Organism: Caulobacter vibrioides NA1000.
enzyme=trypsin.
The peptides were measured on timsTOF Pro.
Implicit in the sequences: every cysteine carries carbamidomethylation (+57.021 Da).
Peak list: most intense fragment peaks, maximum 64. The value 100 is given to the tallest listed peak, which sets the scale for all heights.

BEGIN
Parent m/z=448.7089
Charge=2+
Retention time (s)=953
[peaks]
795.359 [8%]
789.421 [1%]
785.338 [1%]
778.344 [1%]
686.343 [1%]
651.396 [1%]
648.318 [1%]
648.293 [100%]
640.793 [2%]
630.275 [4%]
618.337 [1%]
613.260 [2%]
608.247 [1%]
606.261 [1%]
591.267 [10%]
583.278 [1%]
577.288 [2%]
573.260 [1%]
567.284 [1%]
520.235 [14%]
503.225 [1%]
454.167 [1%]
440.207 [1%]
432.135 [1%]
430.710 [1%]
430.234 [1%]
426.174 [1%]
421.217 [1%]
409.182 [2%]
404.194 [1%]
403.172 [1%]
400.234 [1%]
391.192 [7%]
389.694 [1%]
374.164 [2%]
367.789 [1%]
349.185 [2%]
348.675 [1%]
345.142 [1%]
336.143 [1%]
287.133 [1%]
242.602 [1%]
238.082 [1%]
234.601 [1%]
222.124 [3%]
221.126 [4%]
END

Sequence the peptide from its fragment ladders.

The precursor is at m/z 448.7089, its charge is 2+, and its neutral mass is 895.403 Da.

y ions read from the C-terminal end; the starting point is water plus a proton (19.018):
y? 391.192: +372.174 = a mass that would fit W + W
y? 520.235: +129.043 = E
y? 591.267: +71.032 = A
y? 648.293: +57.026 = G
y? 795.359: +147.066 = F
From the end of the y ladder to the whole peptide (MH+): 101.05 = T

Putting the steps together: TFGAE[372.174]. This is not a full sequence.

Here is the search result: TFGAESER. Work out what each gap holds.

Gap 372.174 -> SER (372.176)
The peptide's calculated mass is 895.404 Da.

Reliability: 99%
Peaks accounted for: 221.126: a2; 287.133: y2-NH3; 345.142: int(GAES); 374.164: y3-NH3; 391.192: y3; 520.235: y4; 573.260: y5-H2O; 591.267: y5; 648.293: y6; 795.359: y7